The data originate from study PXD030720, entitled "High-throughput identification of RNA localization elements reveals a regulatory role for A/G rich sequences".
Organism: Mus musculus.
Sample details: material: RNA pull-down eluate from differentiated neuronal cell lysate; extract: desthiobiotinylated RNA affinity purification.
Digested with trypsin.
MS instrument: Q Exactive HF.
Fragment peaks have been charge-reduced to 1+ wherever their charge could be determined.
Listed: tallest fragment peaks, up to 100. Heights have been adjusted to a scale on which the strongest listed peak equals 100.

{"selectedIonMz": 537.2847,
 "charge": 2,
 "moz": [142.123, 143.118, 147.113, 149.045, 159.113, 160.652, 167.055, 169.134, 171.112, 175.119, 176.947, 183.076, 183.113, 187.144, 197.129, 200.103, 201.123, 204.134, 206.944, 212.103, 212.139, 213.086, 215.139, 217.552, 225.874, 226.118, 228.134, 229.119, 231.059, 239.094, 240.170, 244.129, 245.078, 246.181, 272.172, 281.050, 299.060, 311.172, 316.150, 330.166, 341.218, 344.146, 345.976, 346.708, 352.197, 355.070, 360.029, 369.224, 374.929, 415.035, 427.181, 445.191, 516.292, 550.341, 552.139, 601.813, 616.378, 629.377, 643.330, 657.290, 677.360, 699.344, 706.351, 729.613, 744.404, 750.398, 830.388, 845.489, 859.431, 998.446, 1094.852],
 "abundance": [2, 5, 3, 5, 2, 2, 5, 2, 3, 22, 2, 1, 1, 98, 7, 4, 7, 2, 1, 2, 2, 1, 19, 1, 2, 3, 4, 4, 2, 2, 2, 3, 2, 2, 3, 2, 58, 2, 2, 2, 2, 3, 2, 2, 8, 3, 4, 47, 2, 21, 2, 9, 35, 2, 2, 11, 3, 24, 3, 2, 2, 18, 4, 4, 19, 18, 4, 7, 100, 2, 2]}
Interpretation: TLDDLFPPR (prob. 0.99)
Mods: none
Formula: C49H76N12O15
Calculated mass: 1072.5553 Da
Mass error: -0.4 ppm
Share of listed intensity explained: 62%
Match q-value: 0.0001
Protein: 5'-3' exoribonuclease 1 (Xrn1, P97789)
Location: 848-856
Taxon: Mus musculus
Residues whose order the peaks leave open: T1-L2
Peak identities: y1 = 175.119 | a2 = 187.144 | b2-18 = 197.129 | internal LD-28 = 201.123 | b2 = 215.139 | internal LD = 229.119 | internal DD = 231.059 | y2 = 272.172 | b3 = 330.166 | internal LDD = 344.146 | y3-17 = 352.197 | y3 = 369.224 | b4-18 = 427.181 | b4 = 445.191 | y4 = 516.292 | y5 = 629.377 | y6 = 744.404 | y7 = 859.431